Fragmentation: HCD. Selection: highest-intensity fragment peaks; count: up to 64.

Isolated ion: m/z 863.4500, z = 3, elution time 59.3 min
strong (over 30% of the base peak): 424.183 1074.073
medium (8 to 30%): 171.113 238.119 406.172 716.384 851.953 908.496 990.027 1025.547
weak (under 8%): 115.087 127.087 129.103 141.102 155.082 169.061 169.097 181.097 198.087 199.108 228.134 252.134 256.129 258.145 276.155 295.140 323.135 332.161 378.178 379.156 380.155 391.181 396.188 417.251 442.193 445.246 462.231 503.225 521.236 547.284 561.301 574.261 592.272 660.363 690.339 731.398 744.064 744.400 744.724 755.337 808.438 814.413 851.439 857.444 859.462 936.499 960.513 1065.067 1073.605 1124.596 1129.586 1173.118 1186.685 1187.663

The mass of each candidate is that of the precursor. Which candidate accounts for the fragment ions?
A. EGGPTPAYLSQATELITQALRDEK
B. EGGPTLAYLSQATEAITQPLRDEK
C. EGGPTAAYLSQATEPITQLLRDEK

Result: A, EGGPTPAYLSQATELITQALRDEK. Totals of matched b and y ions: 17 for A, 8 for B and 8 for C.

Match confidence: high
Identified fragments:
127.087 → GP-CO internal
129.103 → y(1)-H2O+
141.102 → PA-CO internal
155.082 → GP internal
169.061 → b(2)-H2O+
169.097 → PA internal
171.113 → PT-CO internal
181.097 → PT-H2O internal
199.108 → PT internal
238.119 → GPT-H2O internal
256.129 → GPT internal
258.145 → y(2)-H2O+
276.155 → y(2)+
323.135 → b(4)-H2O+
332.161 → PAY internal
391.181 → y(3)+
424.183 → b(5)-H2O+
442.193 → b(5)+
445.246 → PAYL internal
521.236 → b(6)-H2O+
547.284 → y(4)+
592.272 → b(7)-H2O+
660.363 → y(5)+
755.337 → b(8)-H2O+
808.438 → y(14)++
851.953 → y(15)++
857.444 → parent-H2O+++
859.462 → y(7)+
908.496 → y(16)++
960.513 → y(8)+
990.027 → y(17)++
1025.547 → y(18)++
1065.067 → y(19)-H2O++
1073.605 → y(9)+
1074.073 → y(19)++
1124.596 → y(20)++
1173.118 → y(21)++
1186.685 → y(10)+